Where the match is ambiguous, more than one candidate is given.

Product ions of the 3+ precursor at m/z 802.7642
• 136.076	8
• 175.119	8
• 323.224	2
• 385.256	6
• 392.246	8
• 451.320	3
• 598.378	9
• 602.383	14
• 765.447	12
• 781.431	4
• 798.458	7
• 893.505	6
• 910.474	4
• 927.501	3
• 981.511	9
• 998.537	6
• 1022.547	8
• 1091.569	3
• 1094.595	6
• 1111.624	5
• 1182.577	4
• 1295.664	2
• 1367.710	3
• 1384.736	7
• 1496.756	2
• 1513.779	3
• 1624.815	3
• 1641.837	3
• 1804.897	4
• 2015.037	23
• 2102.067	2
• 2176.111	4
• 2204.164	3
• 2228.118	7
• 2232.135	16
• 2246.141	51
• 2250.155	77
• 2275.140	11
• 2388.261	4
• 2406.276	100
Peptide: [TMTpro]-SPLYQEC[Carbamidomethyl]LLAEAEGRPLR
Estimated probability: 99%
Mods: a TMTpro tag on the N-terminus and carbamidomethylation on C7
Calculated mass: 2405.2698 Da
Share of listed intensity explained: 61%
Bond coverage: 13 of 17
From protein: Regulator of G-protein signaling 14 (Rgs14, O08773)
Protein positions: 177-194
Organism: Rattus norvegicus
Measured neutral mass: 2405.271 Da
Order taken from the database: P2-L3, A12-E13, G14-R15, P16-L17
Peak identities: 136.076: Imm-Y, 175.119: y1, 385.256: y3, 392.246: b1, 598.378: y5, 602.383: b3, 765.447: b4, 781.431: y7-NH3, 798.458: y7, 893.505: b5, 910.474: y8-NH3, 927.501: y8, 981.511: y9-NH3, 998.537: y9, 1022.547: b6, 1094.595: y10-NH3, 1111.624: y10, 1182.577: b7, 1295.664: b8, 1367.710: y12-NH3, 1384.736: y12, 1496.756: y13-NH3, 1513.779: y13, 1624.815: y14-NH3, 1641.837: y14, 1804.897: y15, 2015.037: y17, 2102.067: b16-NH3, 2406.276: parent

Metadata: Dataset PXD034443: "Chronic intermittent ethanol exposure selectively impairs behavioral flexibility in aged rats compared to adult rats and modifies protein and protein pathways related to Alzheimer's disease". In terms of species, the sample is from Rattus norvegicus. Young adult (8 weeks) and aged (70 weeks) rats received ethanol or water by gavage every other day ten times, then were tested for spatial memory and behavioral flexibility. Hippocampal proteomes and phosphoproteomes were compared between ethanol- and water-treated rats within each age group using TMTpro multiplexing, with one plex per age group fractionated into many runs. Experimental condition: material: hippocampus; time: young adult (8 weeks old at start); tmt mix: ethanol gavage and water gavage rats; fraction: 22. The proteins were cleaved with trypsin. Source instrument: Q Exactive HF.